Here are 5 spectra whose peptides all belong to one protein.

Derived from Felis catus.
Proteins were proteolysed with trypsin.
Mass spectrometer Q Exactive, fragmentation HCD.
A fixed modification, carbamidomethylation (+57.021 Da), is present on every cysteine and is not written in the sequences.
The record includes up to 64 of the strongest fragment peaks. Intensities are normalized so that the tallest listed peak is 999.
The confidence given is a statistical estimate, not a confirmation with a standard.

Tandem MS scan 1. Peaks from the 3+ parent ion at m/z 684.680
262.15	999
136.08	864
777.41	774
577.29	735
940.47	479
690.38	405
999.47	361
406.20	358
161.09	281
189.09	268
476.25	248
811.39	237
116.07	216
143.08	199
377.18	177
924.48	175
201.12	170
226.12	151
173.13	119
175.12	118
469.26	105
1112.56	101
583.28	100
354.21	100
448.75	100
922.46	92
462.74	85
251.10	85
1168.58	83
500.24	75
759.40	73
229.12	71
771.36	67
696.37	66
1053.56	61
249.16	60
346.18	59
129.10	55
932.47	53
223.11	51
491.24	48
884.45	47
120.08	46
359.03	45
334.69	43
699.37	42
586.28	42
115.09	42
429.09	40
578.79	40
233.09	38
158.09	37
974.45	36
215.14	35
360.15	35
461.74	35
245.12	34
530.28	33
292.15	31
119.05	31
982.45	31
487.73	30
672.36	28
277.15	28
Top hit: STPQKNDIDIYSLTVDSR - 99%
Assignments:
  175.12 y(1)
  262.15 y(2)
  377.18 y(3)
  476.25 y(4)
  577.29 y(5)
  690.38 y(6)
  777.41 y(7)
  940.47 y(8)
  1053.56 y(9)
  1168.58 y(10)
  932.47 y(16)++
  189.09 b(2)
  771.36 b(7)
  884.45 b(8)
  999.47 b(9)
  500.24 b(9)++
  1112.56 b(10)
  158.09 y(1)-NH3
  245.12 y(2)-NH3
  360.15 y(3)-NH3
  672.36 y(6)-H2O
  759.40 y(7)-H2O
  922.46 y(8)-H2O
  461.74 y(8)-H2O++
  982.45 b(9)-NH3
  491.24 b(9)-H2O++
  161.09 a(2)
  173.13 int. SL-CO
  201.12 int. SL
  215.14 int. LT
  223.11 int. YS-CO
  226.12 int. PQ
  229.12 int. DI
  233.09 int. YS-H2O
  249.16 int. IY-CO
  251.10 int. YS
  277.15 int. IY
  354.21 int. PQK
  583.28 int. PQKND
  696.37 int. PQKNDI
  136.08 immonium Y

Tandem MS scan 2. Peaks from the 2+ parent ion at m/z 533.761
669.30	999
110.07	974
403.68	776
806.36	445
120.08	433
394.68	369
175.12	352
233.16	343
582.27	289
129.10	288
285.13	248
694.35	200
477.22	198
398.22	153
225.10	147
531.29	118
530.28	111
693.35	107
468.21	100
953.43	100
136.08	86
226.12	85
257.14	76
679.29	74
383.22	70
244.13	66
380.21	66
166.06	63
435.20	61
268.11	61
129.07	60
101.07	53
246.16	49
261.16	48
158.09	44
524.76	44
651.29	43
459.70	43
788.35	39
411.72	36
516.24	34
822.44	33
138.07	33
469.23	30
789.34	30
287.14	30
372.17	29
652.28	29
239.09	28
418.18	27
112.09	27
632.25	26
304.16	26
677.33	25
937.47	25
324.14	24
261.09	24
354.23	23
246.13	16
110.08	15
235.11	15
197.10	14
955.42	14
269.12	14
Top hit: IFHSFMER - 99%
Assignments:
  175.12 y(1)
  304.16 y(2)
  435.20 y(3)
  582.27 y(4)
  669.30 y(5)
  806.36 y(6)
  403.68 y(6)++
  953.43 y(7)
  477.22 y(7)++
  261.16 b(2)
  398.22 b(3)
  158.09 y(1)-NH3
  287.14 y(2)-NH3
  418.18 y(3)-NH3
  651.29 y(5)-H2O
  788.35 y(6)-H2O
  789.34 y(6)-NH3
  394.68 y(6)-H2O++
  468.21 y(7)-H2O++
  380.21 b(3)-H2O
  233.16 a(2)
  524.76 precursor-H2O++
  197.10 int. HS-CO
  225.10 int. HS
  235.11 int. SF
  257.14 int. FH-CO
  261.09 int. ME
  285.13 int. FH
  372.17 int. FHS
  110.07 immonium H
  112.09 immonium R-NH3
  120.08 immonium F

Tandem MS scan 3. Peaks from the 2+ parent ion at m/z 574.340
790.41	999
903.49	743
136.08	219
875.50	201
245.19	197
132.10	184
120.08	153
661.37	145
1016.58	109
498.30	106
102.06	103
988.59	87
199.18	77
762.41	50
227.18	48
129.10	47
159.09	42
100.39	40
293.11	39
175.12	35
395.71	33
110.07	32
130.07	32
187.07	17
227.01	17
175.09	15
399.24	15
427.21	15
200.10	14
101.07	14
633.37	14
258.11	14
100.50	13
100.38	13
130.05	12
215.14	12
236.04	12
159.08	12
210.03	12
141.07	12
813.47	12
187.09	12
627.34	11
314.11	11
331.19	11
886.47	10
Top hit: RLEVYELLL - 99%
Assignments:
  132.10 y(1)
  245.19 y(2)
  399.24 b(3)
  498.30 b(4)
  661.37 b(5)
  331.19 b(5)++
  790.41 b(6)
  395.71 b(6)++
  903.49 b(7)
  1016.58 b(8)
  227.18 y(2)-H2O
  886.47 b(7)-NH3
  633.37 a(5)
  762.41 a(6)
  875.50 a(7)
  988.59 a(8)
  293.11 int. YE
  102.06 immonium E
  136.08 immonium Y

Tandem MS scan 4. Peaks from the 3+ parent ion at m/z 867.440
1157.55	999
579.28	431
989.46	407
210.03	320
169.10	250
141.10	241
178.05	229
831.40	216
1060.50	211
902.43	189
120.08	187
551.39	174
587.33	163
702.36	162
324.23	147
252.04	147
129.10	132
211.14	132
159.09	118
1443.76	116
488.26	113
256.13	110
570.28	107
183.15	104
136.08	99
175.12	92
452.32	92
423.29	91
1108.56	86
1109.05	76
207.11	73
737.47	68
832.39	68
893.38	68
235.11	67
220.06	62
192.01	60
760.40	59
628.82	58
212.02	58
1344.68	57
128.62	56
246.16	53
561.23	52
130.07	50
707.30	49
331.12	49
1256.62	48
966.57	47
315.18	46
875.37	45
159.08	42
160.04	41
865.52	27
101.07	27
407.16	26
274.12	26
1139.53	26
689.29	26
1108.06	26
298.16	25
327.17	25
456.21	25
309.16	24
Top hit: FSGDATQWKPLLVPASAEDVNQAR - 99%
Assignments:
  175.12 y(1)
  246.16 y(2)
  488.26 y(4)
  587.33 y(5)
  702.36 y(6)
  831.40 y(7)
  902.43 y(8)
  989.46 y(9)
  1060.50 y(10)
  1157.55 y(11)
  579.28 y(11)++
  1256.62 y(12)
  628.82 y(12)++
  235.11 b(2)
  407.16 b(4)
  707.30 b(7)
  893.38 b(8)
  1443.76 b(13)
  1139.53 y(11)-H2O
  570.28 y(11)-H2O++
  274.12 b(3)-H2O
  561.23 b(6)-H2O
  689.29 b(7)-H2O
  875.37 b(8)-H2O
  207.11 a(2)
  141.10 int. PA-CO
  159.08 int. AS
  169.10 int. PA
  183.15 int. PL-CO
  211.14 int. PL
  256.13 int. PAS
  315.18 int. WK
  324.23 int. PLL
  327.17 int. PASA
  331.12 int. SGDA
  423.29 int. PLLV
  452.32 int. KPLL
  456.21 int. PASAE
  101.07 immonium Q
  120.08 immonium F
  159.09 immonium W

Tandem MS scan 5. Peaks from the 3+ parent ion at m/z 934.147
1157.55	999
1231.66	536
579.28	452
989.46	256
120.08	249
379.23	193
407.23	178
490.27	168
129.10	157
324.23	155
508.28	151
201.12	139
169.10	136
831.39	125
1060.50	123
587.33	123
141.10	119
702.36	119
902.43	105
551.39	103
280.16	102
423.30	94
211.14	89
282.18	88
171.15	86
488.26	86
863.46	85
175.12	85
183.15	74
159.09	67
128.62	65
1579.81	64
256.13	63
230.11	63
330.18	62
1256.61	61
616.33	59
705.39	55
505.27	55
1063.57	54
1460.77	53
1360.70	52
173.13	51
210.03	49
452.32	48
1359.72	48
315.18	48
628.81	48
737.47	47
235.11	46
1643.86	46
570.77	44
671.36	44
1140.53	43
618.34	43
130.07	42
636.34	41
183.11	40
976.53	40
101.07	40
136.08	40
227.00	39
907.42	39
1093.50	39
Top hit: ISFSGDATQWKPLLVPASAEDVNQAR - 99%
Assignments:
  175.12 y(1)
  488.26 y(4)
  587.33 y(5)
  702.36 y(6)
  831.39 y(7)
  902.43 y(8)
  989.46 y(9)
  1060.50 y(10)
  1157.55 y(11)
  579.28 y(11)++
  1256.61 y(12)
  628.81 y(12)++
  201.12 b(2)
  907.42 b(9)
  1093.50 b(10)
  1643.86 b(15)
  1140.53 y(11)-NH3
  570.77 y(11)-NH3++
  183.11 b(2)-H2O
  330.18 b(3)-H2O
  976.53 b(19)-H2O++
  173.13 a(2)
  141.10 int. PA-CO
  169.10 int. PA
  183.15 int. PL-CO
  211.14 int. PL
  230.11 int. TQ
  235.11 int. SF
  256.13 int. PAS
  315.18 int. WK
  324.23 int. PLL
  423.30 int. PLLV
  452.32 int. KPLL
  101.07 immonium Q
  120.08 immonium F
  159.09 immonium W

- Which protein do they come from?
  Inter-alpha-trypsin inhibitor heavy chain 4 (ITIH4, A0ABI7XZM6).

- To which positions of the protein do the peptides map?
  STPQKNDIDIYSLTVDSR (81-98), RLEVYELLL (208-216), ISFSGDATQWKPLLVPASAEDVNQAR (367-392), FSGDATQWKPLLVPASAEDVNQAR (369-392), IFHSFMER (593-600).

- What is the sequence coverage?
  Covered residues: 61/988 (6%).